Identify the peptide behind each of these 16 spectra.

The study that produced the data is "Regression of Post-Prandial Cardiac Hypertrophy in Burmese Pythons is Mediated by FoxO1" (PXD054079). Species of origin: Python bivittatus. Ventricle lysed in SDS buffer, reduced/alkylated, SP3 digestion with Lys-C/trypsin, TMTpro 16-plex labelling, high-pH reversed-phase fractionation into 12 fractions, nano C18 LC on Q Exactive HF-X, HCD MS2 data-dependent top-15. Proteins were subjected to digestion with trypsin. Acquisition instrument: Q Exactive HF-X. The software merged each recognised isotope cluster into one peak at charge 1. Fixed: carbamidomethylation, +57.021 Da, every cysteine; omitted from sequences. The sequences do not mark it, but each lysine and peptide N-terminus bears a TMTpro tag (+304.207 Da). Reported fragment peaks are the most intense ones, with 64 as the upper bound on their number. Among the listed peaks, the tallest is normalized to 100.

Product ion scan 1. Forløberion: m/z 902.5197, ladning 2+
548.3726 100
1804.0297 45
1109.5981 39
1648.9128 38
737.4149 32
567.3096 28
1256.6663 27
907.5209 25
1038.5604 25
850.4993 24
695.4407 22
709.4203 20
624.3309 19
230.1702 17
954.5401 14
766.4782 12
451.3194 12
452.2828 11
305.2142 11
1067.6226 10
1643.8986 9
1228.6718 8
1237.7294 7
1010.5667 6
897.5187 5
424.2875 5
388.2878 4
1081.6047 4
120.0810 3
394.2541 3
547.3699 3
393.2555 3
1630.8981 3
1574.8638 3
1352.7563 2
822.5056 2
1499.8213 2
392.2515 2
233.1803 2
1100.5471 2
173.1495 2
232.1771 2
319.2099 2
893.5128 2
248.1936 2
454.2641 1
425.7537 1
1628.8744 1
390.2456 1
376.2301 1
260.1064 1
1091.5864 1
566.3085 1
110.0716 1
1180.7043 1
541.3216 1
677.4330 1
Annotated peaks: 451.3194 = y1+ | 548.3726 = y2+ | 695.4407 = y3+ | 766.4782 = y4+ | 897.5187 = y5+ | 954.5401 = y6+ | 1067.6226 = y7+ | 1180.7043 = y8+ | 1237.7294 = y9+ | 1352.7563 = y10+ | 452.2828 = b1+ | 567.3096 = b2+ | 624.3309 = b3+ | 737.4149 = b4+ | 850.4993 = b5+ | 907.5209 = b6+ | 1038.5604 = b7+ | 1109.5981 = b8+ | 1256.6663 = b9+ | 677.4330 = y3-H2O+ | 1091.5864 = b8-H2O+ | 424.2875 = a1+ | 709.4203 = a4+ | 822.5056 = a5+ | 1010.5667 = a7+ | 1081.6047 = a8+ | 1228.6718 = a9+ | 893.5128 = precursor-H2O++ | 1804.0297 = precursor+ | 260.1064 = int GMA | 120.0810 = imm F | 305.2142 = cleaved tag
Peptide matches:
- FDGILGMAFPK: almost certain
Precursor error: -0.1 ppm
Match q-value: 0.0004

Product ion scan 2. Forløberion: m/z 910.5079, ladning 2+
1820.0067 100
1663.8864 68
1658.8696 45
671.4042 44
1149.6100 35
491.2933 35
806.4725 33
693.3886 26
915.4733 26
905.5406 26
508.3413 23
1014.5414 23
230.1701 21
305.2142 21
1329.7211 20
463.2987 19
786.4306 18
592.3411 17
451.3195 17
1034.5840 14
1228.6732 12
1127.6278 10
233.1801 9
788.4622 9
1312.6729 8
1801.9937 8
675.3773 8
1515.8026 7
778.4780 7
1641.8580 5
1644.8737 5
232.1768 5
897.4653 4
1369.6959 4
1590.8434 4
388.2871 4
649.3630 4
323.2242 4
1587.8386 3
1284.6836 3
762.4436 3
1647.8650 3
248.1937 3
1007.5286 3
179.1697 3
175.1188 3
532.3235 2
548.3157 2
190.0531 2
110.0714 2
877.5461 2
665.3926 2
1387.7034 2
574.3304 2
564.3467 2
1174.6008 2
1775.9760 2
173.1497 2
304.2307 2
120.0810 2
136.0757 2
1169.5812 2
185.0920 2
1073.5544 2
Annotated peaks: 451.3195 = y1+ | 508.3413 = y2+ | 671.4042 = y3+ | 786.4306 = y4+ | 915.4733 = y5+ | 1014.5414 = y6+ | 1127.6278 = y7+ | 1228.6732 = y8+ | 1329.7211 = y9+ | 491.2933 = b1+ | 592.3411 = b2+ | 693.3886 = b3+ | 806.4725 = b4+ | 905.5406 = b5+ | 1034.5840 = b6+ | 1149.6100 = b7+ | 1312.6729 = b8+ | 1369.6959 = b9+ | 897.4653 = y5-H2O+ | 574.3304 = b2-H2O+ | 675.3773 = b3-H2O+ | 788.4622 = b4-H2O+ | 463.2987 = a1+ | 564.3467 = a2+ | 665.3926 = a3+ | 778.4780 = a4+ | 877.5461 = a5+ | 1284.6836 = a8+ | 1820.0067 = precursor+ | 136.0757 = imm Y | 305.2142 = cleaved tag
Peptide matches:
- WTTLVEDYGK: almost certain
Precursor error: -0.0 ppm
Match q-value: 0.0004

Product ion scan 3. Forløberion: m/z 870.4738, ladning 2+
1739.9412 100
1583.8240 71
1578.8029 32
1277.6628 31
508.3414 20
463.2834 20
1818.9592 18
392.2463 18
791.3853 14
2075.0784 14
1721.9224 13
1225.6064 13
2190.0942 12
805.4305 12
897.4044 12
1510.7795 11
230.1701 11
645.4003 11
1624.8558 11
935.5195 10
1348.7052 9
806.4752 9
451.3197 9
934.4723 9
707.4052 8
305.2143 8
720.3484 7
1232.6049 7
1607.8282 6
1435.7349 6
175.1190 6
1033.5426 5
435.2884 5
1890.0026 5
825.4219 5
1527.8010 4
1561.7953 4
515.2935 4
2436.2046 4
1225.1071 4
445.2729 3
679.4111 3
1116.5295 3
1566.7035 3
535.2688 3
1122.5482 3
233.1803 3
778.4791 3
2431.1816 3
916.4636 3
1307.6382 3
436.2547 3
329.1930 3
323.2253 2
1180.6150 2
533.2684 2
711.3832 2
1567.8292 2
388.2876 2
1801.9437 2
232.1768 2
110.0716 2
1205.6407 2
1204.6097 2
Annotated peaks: 451.3197 = y1+ | 508.3414 = y2+ | 645.4003 = y3+ | 805.4305 = y4+ | 934.4723 = y5+ | 1033.5426 = y6+ | 1180.6150 = y7+ | 1277.6628 = y8+ | 1348.7052 = y9+ | 392.2463 = b1+ | 463.2834 = b2+ | 707.4052 = b4+ | 806.4752 = b5+ | 935.5195 = b6+ | 1232.6049 = b8+ | 916.4636 = y5-H2O+ | 445.2729 = b2-H2O+ | 435.2884 = a2+ | 679.4111 = a4+ | 778.4791 = a5+ | 1204.6097 = a8+ | 1739.9412 = precursor+ | 110.0716 = imm H | 305.2143 = cleaved tag
Peptide matches:
- SAPFVECHGK: almost certain
Precursor error: +0.5 ppm
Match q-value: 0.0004

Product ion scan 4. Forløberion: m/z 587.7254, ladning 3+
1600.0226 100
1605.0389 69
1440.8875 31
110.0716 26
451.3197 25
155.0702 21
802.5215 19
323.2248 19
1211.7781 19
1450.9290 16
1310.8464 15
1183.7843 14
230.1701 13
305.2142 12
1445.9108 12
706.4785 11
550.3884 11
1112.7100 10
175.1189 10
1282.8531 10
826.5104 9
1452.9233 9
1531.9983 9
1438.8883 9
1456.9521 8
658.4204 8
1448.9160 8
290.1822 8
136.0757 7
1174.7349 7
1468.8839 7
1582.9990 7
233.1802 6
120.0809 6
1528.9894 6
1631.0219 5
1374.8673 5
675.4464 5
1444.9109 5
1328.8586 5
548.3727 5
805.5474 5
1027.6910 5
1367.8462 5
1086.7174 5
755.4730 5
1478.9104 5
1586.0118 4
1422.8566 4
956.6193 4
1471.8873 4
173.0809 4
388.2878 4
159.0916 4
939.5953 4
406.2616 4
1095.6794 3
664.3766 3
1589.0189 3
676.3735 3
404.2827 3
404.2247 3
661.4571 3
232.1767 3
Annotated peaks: 451.3197 = y1+ | 550.3884 = y2+ | 706.4785 = y4+ | 805.5474 = y5+ | 1086.7174 = y8+ | 406.2616 = b1+ | 675.4464 = b3+ | 956.6193 = b6+ | 1112.7100 = b8+ | 1211.7781 = b9+ | 1310.8464 = b10+ | 658.4204 = b3-NH3+ | 755.4730 = b4-NH3+ | 826.5104 = b5-NH3+ | 939.5953 = b6-NH3+ | 1095.6794 = b8-NH3+ | 1183.7843 = a9+ | 1282.8531 = a10+ | 305.2142 = cleaved tag
Peptide matches:
- TLRPALVGVVK: almost certain
Precursor error: +0.6 ppm
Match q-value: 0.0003

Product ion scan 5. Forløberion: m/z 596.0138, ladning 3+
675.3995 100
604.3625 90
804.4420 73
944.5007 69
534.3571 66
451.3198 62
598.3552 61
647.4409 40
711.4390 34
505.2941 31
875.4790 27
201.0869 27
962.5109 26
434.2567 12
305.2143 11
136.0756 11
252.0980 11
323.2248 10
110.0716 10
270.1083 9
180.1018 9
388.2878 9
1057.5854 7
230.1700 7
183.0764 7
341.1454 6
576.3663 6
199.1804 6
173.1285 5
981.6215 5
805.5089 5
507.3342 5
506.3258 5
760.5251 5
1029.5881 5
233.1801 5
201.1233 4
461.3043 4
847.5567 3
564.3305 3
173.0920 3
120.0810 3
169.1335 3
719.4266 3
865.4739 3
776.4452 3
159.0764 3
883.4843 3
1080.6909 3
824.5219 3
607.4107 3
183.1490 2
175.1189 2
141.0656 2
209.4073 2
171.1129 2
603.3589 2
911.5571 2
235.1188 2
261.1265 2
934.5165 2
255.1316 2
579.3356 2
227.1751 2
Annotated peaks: 451.3198 = y1+ | 598.3552 = y2+ | 711.4390 = y3+ | 824.5219 = y4+ | 911.5571 = y5+ | 434.2567 = b1+ | 505.2941 = b2+ | 604.3625 = b3+ | 675.3995 = b4+ | 804.4420 = b5+ | 875.4790 = b6+ | 962.5109 = b7+ | 534.3571 = y2-CH4SO+ | 647.4409 = y3-CH4SO+ | 760.5251 = y4-CH4SO+ | 847.5567 = y5-CH4SO+ | 944.5007 = b7-H2O+ | 1057.5854 = b8-H2O+ | 576.3663 = a3+ | 776.4452 = a5+ | 934.5165 = a7+ | 141.0656 = int AS-H2O | 159.0764 = int AS | 171.1129 = int AV | 173.0920 = int AE-CO | 173.1285 = int SL-CO | 183.0764 = int AE-H2O | 199.1804 = int LL-CO | 201.0869 = int AE | 201.1233 = int SL | 227.1751 = int LL | 261.1265 = int LM(ox) | 305.2143 = cleaved tag
Peptide matches:
- EAVAEASLLM(ox)K: almost certain
Precursor error: -0.4 ppm
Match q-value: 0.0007

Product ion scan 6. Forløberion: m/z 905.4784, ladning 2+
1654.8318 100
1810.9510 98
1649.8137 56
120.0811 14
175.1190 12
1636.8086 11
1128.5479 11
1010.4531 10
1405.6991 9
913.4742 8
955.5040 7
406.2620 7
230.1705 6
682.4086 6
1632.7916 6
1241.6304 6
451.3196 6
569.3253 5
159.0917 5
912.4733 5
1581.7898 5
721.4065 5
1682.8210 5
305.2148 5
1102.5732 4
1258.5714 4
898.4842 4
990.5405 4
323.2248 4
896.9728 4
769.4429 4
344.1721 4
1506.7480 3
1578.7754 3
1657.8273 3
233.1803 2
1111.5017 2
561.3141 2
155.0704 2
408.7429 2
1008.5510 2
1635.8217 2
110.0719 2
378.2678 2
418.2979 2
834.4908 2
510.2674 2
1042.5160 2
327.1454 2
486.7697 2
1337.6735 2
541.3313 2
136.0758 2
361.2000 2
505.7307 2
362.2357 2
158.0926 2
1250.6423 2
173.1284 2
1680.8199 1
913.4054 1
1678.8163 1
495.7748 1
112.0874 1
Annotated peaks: 175.1190 = y1+ | 361.2000 = y2+ | 561.3141 = y4+ | 912.4733 = y7+ | 1128.5479 = y9+ | 1241.6304 = y10+ | 406.2620 = b1+ | 569.3253 = b2+ | 682.4086 = b3+ | 769.4429 = b4+ | 898.4842 = b5+ | 955.5040 = b6+ | 1102.5732 = b7+ | 158.0926 = y1-NH3+ | 344.1721 = y2-NH3+ | 378.2678 = a1+ | 541.3313 = a2+ | 896.9728 = precursor-NH3++ | 112.0874 = imm R-NH3 | 120.0811 = imm F | 136.0758 = imm Y | 159.0917 = imm W | 305.2148 = cleaved tag
Peptide matches:
- TYLSEGFFSLWR: almost certain
Precursor error: +0.0 ppm
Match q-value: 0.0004

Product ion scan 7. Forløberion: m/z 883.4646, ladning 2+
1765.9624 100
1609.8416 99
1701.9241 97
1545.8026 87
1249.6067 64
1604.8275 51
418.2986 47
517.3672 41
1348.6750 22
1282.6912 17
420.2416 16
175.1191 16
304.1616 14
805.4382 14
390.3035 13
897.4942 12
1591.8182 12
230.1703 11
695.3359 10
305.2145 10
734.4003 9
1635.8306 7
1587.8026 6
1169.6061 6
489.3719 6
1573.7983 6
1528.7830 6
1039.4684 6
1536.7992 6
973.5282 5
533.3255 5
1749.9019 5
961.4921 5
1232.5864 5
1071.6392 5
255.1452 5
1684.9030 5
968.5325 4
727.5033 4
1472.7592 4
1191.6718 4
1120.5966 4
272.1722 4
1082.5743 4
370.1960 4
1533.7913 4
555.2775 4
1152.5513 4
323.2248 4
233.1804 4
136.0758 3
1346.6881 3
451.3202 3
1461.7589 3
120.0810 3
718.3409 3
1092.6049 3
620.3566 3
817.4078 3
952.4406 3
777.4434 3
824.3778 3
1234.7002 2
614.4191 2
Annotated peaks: 175.1191 = y1+ | 272.1722 = y2+ | 961.4921 = y8+ | 1346.6881 = y12+ | 420.2416 = b1+ | 533.3255 = b2+ | 620.3566 = b3+ | 734.4003 = b4+ | 805.4382 = b5+ | 973.5282 = b7+ | 1120.5966 = b8+ | 1591.8182 = b12+ | 255.1452 = y2-NH3+ | 897.4942 = y8-CH4SO+ | 968.5325 = y9-CH4SO+ | 1082.5743 = y10-CH4SO+ | 1169.6061 = y11-CH4SO+ | 1282.6912 = y12-CH4SO+ | 1573.7983 = b12-H2O+ | 777.4434 = a5+ | 1092.6049 = a8+ | 120.0810 = imm F | 305.2145 = cleaved tag
Peptide matches:
- DLSNAPAFVM(ox)QPR: highly likely
Precursor error: -0.4 ppm
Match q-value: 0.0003

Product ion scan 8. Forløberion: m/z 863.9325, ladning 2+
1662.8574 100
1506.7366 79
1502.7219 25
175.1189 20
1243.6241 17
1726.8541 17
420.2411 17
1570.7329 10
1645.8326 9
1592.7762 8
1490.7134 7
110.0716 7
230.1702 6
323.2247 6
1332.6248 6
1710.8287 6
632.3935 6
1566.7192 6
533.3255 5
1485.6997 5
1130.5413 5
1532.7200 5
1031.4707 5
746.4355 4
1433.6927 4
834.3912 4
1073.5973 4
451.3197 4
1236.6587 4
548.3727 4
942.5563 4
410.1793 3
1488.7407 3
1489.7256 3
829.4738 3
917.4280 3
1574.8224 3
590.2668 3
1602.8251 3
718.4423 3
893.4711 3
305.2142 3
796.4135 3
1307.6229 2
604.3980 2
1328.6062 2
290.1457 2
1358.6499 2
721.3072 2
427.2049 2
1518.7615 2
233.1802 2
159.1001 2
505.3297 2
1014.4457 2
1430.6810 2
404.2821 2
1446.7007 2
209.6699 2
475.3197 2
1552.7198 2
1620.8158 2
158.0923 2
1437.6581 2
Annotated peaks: 175.1189 = y1+ | 290.1457 = y2+ | 427.2049 = y3+ | 590.2668 = y4+ | 721.3072 = y5+ | 834.3912 = y6+ | 1307.6229 = y10+ | 420.2411 = b1+ | 533.3255 = b2+ | 632.3935 = b3+ | 746.4355 = b4+ | 893.4711 = b5+ | 158.0923 = y1-NH3+ | 410.1793 = y3-NH3+ | 917.4280 = y7-CH4SO+ | 1031.4707 = y8-CH4SO+ | 1130.5413 = y9-CH4SO+ | 1243.6241 = y10-CH4SO+ | 829.4738 = b5-CH4SO+ | 942.5563 = b6-CH4SO+ | 1073.5973 = b7-CH4SO+ | 1236.6587 = b8-CH4SO+ | 1488.7407 = b10-CH4SO+ | 505.3297 = a2+ | 604.3980 = a3+ | 718.4423 = a4+ | 1726.8541 = precursor+ | 110.0716 = imm H | 305.2142 = cleaved tag
Peptide matches:
- DIVNM(ox)LMYHDR: almost certain
Precursor error: +0.1 ppm
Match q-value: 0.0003

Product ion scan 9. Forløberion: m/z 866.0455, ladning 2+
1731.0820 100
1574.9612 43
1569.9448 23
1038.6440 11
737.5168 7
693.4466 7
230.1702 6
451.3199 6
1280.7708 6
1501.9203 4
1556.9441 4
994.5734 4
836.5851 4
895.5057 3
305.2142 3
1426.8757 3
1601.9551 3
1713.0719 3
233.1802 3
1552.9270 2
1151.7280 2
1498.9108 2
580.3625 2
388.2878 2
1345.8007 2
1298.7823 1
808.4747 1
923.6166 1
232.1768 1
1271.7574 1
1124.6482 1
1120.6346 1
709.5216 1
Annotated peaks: 451.3199 = y1+ | 580.3625 = y2+ | 693.4466 = y3+ | 808.4747 = y4+ | 895.5057 = y5+ | 994.5734 = y6+ | 737.5168 = b1+ | 836.5851 = b2+ | 923.6166 = b3+ | 1038.6440 = b4+ | 1151.7280 = b5+ | 1280.7708 = b6+ | 709.5216 = a1+ | 1731.0820 = precursor+ | 305.2142 = cleaved tag
Peptide matches:
- KVSDLEK: highly likely
- KVSDIEK: less likely
Precursor error: +0.3 ppm
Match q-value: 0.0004

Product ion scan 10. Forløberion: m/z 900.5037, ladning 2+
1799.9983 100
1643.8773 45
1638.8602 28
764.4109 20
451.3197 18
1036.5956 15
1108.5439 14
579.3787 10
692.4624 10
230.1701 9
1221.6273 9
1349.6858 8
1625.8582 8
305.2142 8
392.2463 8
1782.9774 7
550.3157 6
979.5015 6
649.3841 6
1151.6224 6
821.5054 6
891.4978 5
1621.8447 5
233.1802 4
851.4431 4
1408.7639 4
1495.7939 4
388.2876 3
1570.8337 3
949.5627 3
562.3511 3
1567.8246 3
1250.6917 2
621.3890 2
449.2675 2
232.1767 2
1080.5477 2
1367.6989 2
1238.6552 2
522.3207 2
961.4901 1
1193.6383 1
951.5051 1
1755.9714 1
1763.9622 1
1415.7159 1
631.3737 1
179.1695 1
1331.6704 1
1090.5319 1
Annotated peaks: 451.3197 = y1+ | 579.3787 = y2+ | 692.4624 = y3+ | 821.5054 = y4+ | 949.5627 = y5+ | 1036.5956 = y6+ | 1151.6224 = y7+ | 1250.6917 = y8+ | 1408.7639 = y10+ | 392.2463 = b1+ | 449.2675 = b2+ | 550.3157 = b3+ | 649.3841 = b4+ | 764.4109 = b5+ | 851.4431 = b6+ | 979.5015 = b7+ | 1108.5439 = b8+ | 1221.6273 = b9+ | 1349.6858 = b10+ | 562.3511 = y2-NH3+ | 631.3737 = b4-H2O+ | 961.4901 = b7-H2O+ | 1090.5319 = b8-H2O+ | 1331.6704 = b10-H2O+ | 522.3207 = a3+ | 621.3890 = a4+ | 951.5051 = a7+ | 1080.5477 = a8+ | 1193.6383 = a9+ | 891.4978 = precursor-H2O++ | 1799.9983 = precursor+ | 305.2142 = cleaved tag
Peptide matches:
- SGTVDSQELQK: almost certain
Precursor error: +0.4 ppm
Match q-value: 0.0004

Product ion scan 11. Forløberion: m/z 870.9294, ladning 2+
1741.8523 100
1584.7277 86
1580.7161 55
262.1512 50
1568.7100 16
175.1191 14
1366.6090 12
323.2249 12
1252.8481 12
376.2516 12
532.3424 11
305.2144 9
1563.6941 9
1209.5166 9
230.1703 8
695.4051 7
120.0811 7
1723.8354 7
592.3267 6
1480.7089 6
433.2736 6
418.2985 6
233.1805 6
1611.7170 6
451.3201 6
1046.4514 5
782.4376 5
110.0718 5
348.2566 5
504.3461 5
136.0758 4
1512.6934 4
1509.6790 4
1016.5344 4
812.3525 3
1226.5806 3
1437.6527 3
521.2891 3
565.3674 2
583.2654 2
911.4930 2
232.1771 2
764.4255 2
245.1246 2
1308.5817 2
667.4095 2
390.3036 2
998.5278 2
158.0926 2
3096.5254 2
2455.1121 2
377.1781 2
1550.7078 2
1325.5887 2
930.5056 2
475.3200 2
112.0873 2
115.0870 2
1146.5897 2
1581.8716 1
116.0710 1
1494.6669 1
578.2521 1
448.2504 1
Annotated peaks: 175.1191 = y1+ | 262.1512 = y2+ | 377.1781 = y3+ | 578.2521 = y5+ | 812.3525 = y7+ | 1046.4514 = y9+ | 1209.5166 = y10+ | 1308.5817 = y11+ | 376.2516 = b1+ | 433.2736 = b2+ | 532.3424 = b3+ | 695.4051 = b4+ | 782.4376 = b5+ | 1016.5344 = b7+ | 158.0926 = y1-NH3+ | 245.1246 = y2-NH3+ | 764.4255 = b5-H2O+ | 911.4930 = b6-H2O+ | 998.5278 = b7-H2O+ | 348.2566 = a1+ | 504.3461 = a3+ | 667.4095 = a4+ | 112.0873 = imm R-NH3 | 120.0811 = imm F | 136.0758 = imm Y | 305.2144 = cleaved tag
Peptide matches:
- AGVYSFSFSNDSR: almost certain
Precursor error: +0.2 ppm
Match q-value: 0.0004

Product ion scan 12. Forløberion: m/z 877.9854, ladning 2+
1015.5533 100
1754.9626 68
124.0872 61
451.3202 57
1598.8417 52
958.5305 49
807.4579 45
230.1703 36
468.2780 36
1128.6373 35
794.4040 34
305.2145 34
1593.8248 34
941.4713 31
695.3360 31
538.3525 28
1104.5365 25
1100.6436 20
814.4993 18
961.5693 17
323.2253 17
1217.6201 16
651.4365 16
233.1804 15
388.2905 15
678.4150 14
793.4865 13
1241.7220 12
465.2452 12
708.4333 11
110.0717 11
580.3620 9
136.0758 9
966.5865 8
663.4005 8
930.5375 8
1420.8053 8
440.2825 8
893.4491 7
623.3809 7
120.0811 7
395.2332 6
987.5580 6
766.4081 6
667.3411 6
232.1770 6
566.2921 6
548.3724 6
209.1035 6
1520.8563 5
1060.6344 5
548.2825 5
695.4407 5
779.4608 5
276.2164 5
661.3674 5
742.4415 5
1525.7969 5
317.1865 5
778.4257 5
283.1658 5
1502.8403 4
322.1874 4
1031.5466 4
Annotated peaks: 451.3202 = y1+ | 538.3525 = y2+ | 651.4365 = y3+ | 814.4993 = y4+ | 961.5693 = y5+ | 1060.6344 = y6+ | 465.2452 = b1+ | 566.2921 = b2+ | 695.3360 = b3+ | 794.4040 = b4+ | 941.4713 = b5+ | 1104.5365 = b6+ | 1217.6201 = b7+ | 548.2825 = b2-H2O+ | 667.3411 = a3+ | 766.4081 = a4+ | 1754.9626 = precursor+ | 120.0811 = imm F | 136.0758 = imm Y | 305.2145 = cleaved tag
Peptide matches:
- CTEVFYLSK: almost certain
Precursor error: -0.4 ppm
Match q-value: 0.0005

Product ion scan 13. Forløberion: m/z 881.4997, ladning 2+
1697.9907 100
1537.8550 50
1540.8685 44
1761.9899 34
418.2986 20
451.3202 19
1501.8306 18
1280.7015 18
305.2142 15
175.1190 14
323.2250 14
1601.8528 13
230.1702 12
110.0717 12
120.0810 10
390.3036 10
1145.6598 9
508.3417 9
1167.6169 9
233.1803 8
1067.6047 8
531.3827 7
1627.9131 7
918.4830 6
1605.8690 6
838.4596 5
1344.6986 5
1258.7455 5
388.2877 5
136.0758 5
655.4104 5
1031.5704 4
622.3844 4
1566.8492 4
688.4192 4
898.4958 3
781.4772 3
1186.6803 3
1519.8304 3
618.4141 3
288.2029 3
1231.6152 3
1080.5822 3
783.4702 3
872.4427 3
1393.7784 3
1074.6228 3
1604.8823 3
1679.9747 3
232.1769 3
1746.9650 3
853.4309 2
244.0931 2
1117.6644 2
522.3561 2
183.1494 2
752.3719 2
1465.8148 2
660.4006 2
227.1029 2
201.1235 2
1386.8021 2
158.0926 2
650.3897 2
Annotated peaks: 175.1190 = y1+ | 288.2029 = y2+ | 1231.6152 = y10+ | 1344.6986 = y11+ | 418.2986 = b1+ | 531.3827 = b2+ | 618.4141 = b3+ | 781.4772 = b4+ | 1067.6047 = b7+ | 158.0926 = y1-NH3+ | 688.4192 = y6-CH4SO+ | 1080.5822 = y9-CH4SO+ | 1167.6169 = y10-CH4SO+ | 1280.7015 = y11-CH4SO+ | 390.3036 = a1+ | 1761.9899 = precursor+ | 120.0810 = imm F | 136.0758 = imm Y | 305.2142 = cleaved tag
Peptide matches:
- IISYTQGFM(ox)LLR: almost certain
Precursor error: +1.6 ppm
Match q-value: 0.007

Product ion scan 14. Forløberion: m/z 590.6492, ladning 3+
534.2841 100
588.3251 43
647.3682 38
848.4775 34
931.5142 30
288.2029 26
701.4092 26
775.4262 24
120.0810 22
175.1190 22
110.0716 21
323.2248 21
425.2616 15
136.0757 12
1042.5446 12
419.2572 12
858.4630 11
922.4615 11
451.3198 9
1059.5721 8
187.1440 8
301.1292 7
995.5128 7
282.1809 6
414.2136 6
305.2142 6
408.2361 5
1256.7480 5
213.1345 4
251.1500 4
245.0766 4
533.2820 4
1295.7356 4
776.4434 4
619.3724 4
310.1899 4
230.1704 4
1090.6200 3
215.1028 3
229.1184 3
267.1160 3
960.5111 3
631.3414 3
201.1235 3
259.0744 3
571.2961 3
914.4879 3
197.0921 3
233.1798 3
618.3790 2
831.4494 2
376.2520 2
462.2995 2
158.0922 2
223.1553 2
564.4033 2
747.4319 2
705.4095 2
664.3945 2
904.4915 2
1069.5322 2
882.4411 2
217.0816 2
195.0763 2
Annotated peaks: 175.1190 = y1+ | 288.2029 = y2+ | 425.2616 = y3+ | 213.1345 = y3++ | 588.3251 = y4+ | 701.4092 = y5+ | 848.4775 = y6+ | 995.5128 = y7+ | 419.2572 = b1+ | 534.2841 = b2+ | 647.3682 = b3+ | 775.4262 = b4+ | 922.4615 = b5+ | 1069.5322 = b6+ | 158.0922 = y1-NH3+ | 408.2361 = y3-NH3+ | 571.2961 = y4-NH3+ | 831.4494 = y6-NH3+ | 931.5142 = y7-CH4SO+ | 1059.5721 = y8-CH4SO+ | 858.4630 = b5-CH4SO+ | 619.3724 = a3+ | 747.4319 = a4+ | 201.1235 = int DL-CO | 223.1553 = int HL-CO | 229.1184 = int DL | 251.1500 = int HL | 301.1292 = int YH | 414.2136 = int LYH | 110.0716 = imm H | 120.0810 = imm F | 136.0757 = imm Y | 305.2142 = cleaved tag
Peptide matches:
- NDLQM(ox)FLYHLR: almost certain
Precursor error: +0.1 ppm
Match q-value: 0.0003

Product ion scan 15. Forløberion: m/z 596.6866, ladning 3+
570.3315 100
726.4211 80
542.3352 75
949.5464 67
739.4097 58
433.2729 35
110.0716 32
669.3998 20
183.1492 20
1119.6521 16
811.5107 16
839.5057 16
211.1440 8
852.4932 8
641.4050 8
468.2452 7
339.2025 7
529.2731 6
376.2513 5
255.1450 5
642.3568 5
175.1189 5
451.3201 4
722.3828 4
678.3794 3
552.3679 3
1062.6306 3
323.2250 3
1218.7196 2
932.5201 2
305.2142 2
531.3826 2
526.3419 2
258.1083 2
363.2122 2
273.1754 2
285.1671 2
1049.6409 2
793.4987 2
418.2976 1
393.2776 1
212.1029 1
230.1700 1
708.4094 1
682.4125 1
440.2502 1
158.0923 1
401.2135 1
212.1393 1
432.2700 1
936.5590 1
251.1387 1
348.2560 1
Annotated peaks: 175.1189 = y1+ | 401.2135 = y3+ | 529.2731 = y4+ | 642.3568 = y5+ | 739.4097 = y6+ | 852.4932 = y7+ | 949.5464 = y8+ | 1062.6306 = y9+ | 1119.6521 = y10+ | 1218.7196 = y11+ | 376.2513 = b1+ | 433.2729 = b2+ | 570.3315 = b3+ | 669.3998 = b4+ | 726.4211 = b5+ | 839.5057 = b6+ | 936.5590 = b7+ | 1049.6409 = b8+ | 158.0923 = y1-NH3+ | 255.1450 = y2-NH3+ | 722.3828 = y6-NH3+ | 932.5201 = y8-NH3+ | 708.4094 = b5-H2O+ | 348.2560 = a1+ | 542.3352 = a3+ | 641.4050 = a4+ | 811.5107 = a6+ | 183.1492 = int LP-CO | 211.1440 = int LP | 258.1083 = int QE | 339.2025 = int PLQ | 468.2452 = int PLQE | 678.3794 = int PLPLQE | 110.0716 = imm H | 305.2142 = cleaved tag
Peptide matches:
- AGHVGLPLPLQEPR: almost certain
Precursor error: +0.1 ppm
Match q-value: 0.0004

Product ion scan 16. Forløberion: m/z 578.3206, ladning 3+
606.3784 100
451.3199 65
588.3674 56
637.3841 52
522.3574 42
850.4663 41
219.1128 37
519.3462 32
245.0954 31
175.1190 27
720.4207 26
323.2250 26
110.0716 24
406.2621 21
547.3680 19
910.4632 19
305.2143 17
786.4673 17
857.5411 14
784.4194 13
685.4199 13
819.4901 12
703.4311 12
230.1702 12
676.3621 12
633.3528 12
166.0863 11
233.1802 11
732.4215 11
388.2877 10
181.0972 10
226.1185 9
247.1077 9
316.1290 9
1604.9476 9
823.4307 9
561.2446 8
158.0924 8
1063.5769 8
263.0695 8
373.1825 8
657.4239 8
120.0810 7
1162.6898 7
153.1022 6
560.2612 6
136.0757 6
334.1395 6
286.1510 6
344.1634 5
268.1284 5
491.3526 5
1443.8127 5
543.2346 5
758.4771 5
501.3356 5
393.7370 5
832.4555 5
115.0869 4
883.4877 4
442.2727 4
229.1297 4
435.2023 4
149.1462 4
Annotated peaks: 451.3199 = y1+ | 522.3574 = y2+ | 637.3841 = y3+ | 784.4194 = y4+ | 883.4877 = y5+ | 406.2621 = b1+ | 519.3462 = b2+ | 606.3784 = b3+ | 703.4311 = b4+ | 850.4663 = b5+ | 720.4207 = y4-CH4SO+ | 819.4901 = y5-CH4SO+ | 1063.5769 = y7-CH4SO+ | 501.3356 = b2-H2O+ | 588.3674 = b3-H2O+ | 685.4199 = b4-H2O+ | 786.4673 = b5-CH4SO+ | 832.4555 = b5-H2O+ | 491.3526 = a2+ | 245.0954 = int PM(ox) | 263.0695 = int M(ox)D | 344.1634 = int PM(ox)V | 305.2143 = cleaved tag
Peptide matches:
- TISPM(ox)VM(ox)DAK: almost certain
Precursor error: +0.2 ppm
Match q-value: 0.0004